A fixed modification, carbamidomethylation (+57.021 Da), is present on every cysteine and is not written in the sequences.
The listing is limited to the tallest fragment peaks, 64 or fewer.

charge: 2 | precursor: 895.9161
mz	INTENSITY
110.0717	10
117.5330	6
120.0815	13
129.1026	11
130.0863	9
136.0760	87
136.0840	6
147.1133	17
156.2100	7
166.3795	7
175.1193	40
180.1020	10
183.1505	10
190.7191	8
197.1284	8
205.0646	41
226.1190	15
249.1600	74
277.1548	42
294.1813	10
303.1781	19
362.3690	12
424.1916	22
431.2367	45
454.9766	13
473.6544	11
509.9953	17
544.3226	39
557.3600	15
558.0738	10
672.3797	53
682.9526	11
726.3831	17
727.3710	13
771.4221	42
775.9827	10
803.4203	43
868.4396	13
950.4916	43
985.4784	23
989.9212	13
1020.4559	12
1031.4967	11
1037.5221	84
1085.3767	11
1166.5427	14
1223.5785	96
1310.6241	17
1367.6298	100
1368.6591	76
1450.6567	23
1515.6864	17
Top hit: YIM[Oxidation]GSGESFMQLQQR - very strong
Chemical formula: C76H119N21O25S2
Monoisotopic mass: 1789.8127 Da
Explained intensity: 62%
Observed mass: 1789.818 Da
Order not shown by the fragments: Y1-I2, G6-E7
Fragment ions: 120.0815 (imm. F) | 136.0760 (imm. Y) | 175.1193 (y1) | 205.0646 (internal M[Oxidation]G) | 249.1600 (a2) | 277.1548 (b2) | 303.1781 (y2) | 424.1916 (b3) | 431.2367 (y3) | 544.3226 (y4) | 672.3797 (y5) | 803.4203 (y6) | 950.4916 (y7) | 1037.5221 (y8) | 1223.5785 (y10) | 1310.6241 (y11) | 1367.6298 (y12)

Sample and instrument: Taxon: Homo sapiens. Conditions of this sample: strain: HEK293T; material: cells; method: Q Exactive, data-dependent MS/MS. Digest: trypsin. Fragmentation = HCD.